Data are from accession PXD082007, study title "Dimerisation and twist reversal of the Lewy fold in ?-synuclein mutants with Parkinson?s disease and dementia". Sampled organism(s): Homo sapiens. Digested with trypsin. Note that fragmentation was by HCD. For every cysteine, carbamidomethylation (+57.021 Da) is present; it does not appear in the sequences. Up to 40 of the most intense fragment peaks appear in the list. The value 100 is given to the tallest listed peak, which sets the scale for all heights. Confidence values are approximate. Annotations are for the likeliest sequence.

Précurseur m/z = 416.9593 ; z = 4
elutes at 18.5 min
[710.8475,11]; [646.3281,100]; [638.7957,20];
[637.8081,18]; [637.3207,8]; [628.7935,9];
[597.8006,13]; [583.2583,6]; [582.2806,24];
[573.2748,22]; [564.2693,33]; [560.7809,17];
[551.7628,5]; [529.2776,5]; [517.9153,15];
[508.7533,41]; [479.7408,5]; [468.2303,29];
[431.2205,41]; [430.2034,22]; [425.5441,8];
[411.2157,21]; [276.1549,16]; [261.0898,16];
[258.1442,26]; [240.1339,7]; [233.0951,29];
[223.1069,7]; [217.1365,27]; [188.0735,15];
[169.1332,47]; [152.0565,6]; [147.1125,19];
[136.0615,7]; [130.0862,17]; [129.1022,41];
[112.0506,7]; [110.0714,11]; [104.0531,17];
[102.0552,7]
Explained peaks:
147.1125,y1 +K
276.1549,y2 +E
529.2776,y8(2+)
597.8006,y9(2+) +H
646.3281,y10(2+) +P
710.8475,y11(2+) +E
517.9153,y12(3+) +M
431.2205,b7(2+)
129.1022,y1-18
130.0862,y1-17
258.1442,y2-18
637.3207,y10-18(2+)
637.8081,y10-17(2+)
217.1365,a2
233.0951,int. ME-28
261.0898,int. ME
102.0552,E immonium
104.0531,M immonium
110.0714,H immonium
Plausible peptides:
#1 LMEPHRPERQDEK (prob. 99%)
PTMs: none; Monoisotopic mass: 1663.8100 Da; Precursor mass error: -1.2 ppm; Intensity explained: 55%; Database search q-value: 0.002; From protein: Protein phosphatase 1F (PPM1F, P49593); Protein positions: 288-300; Organism: Homo sapiens; Observed mass: 1663.808 Da